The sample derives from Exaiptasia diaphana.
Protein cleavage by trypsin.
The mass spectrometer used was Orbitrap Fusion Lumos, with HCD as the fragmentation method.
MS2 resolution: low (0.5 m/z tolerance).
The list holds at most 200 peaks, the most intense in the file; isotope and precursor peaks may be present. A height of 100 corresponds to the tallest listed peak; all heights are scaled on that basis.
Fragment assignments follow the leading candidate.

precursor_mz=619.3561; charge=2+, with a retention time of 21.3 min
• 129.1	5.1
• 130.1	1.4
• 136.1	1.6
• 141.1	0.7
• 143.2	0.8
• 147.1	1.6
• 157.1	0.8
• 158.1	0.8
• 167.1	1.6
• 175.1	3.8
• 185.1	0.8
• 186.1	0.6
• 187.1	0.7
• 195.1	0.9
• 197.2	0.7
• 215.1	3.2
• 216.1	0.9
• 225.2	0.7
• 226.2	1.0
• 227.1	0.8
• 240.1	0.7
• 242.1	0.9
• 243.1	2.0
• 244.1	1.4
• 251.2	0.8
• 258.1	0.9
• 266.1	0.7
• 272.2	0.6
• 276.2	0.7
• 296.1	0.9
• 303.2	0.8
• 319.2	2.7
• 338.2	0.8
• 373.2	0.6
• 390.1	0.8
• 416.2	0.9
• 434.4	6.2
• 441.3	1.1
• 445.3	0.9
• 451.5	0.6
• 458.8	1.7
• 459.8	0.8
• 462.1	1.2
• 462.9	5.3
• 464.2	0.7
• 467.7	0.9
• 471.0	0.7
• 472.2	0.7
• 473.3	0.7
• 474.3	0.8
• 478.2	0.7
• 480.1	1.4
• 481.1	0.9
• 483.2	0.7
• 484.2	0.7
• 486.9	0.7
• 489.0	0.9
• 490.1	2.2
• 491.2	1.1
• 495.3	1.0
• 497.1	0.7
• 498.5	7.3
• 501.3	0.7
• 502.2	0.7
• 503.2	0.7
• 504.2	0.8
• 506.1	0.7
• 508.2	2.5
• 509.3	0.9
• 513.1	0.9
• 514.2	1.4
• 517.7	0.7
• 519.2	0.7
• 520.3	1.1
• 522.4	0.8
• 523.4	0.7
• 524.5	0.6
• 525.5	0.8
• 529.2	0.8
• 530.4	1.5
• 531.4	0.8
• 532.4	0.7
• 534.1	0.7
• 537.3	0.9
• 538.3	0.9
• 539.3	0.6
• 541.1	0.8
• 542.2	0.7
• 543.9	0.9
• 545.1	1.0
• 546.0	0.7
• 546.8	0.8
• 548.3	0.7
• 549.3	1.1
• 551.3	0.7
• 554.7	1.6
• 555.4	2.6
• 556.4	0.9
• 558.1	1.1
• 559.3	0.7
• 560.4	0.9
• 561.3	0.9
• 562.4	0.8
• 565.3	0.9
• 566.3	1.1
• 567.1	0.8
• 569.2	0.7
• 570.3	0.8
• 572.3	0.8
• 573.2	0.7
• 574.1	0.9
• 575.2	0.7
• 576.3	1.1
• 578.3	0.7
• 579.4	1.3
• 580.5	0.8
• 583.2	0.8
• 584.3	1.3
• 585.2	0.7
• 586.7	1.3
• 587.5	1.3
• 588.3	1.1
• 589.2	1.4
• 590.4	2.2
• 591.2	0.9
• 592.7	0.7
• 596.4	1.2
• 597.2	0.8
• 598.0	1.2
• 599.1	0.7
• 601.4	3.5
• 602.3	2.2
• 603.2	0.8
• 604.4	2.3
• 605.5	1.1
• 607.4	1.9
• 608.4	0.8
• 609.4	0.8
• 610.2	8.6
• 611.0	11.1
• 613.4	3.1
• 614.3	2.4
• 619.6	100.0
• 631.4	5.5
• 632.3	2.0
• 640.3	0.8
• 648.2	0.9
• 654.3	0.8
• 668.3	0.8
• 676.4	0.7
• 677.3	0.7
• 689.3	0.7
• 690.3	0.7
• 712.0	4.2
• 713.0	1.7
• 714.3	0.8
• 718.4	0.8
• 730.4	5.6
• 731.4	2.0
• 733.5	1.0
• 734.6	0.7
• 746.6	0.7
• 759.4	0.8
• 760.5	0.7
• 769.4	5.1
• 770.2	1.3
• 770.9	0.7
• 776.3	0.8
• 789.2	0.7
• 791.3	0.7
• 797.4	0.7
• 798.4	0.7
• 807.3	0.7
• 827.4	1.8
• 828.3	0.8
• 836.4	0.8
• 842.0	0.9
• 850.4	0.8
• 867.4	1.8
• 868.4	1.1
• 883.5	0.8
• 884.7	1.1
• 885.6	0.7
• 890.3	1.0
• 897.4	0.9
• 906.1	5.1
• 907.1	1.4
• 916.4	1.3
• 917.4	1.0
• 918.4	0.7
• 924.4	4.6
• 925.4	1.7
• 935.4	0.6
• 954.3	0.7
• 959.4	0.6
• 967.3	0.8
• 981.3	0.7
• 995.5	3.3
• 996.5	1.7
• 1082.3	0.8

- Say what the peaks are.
  y1 +R at 175.1, y2 +K at 303.2, y3 +L at 416.2, y5 +TN at 631.4, y6 +V at 730.4, y7 +H at 867.4, y7 2+ at 434.4, y8 +G at 924.4, y8 2+ at 462.9, y9 +A at 995.5, y9 2+ at 498.5, y10 2+ +L at 554.7, b2 +EL at 243.1, b5 +AGH at 508.2, b9 at 935.4, y7-NH3 at 850.4, b3-H2O at 296.1, b5-H2O at 490.1, b6-H2O at 589.2, a2 at 215.1, precursor-H2O 2+ at 610.2, b5 M+1 at 509.3, y5 M+1 at 632.3, y6 M+1 at 731.4, y7 M+1 at 868.4, y8 M+1 at 925.4, y9 M+1 at 996.5

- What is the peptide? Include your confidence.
    ELAGHVTNLKR, confident, 99%

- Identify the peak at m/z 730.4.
  Identity of m/z 730.4: y6 - the last 6 residues (VTNLKR), charge 1+.

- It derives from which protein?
  Ferritin (A0A913XC47), residues 143 to 153.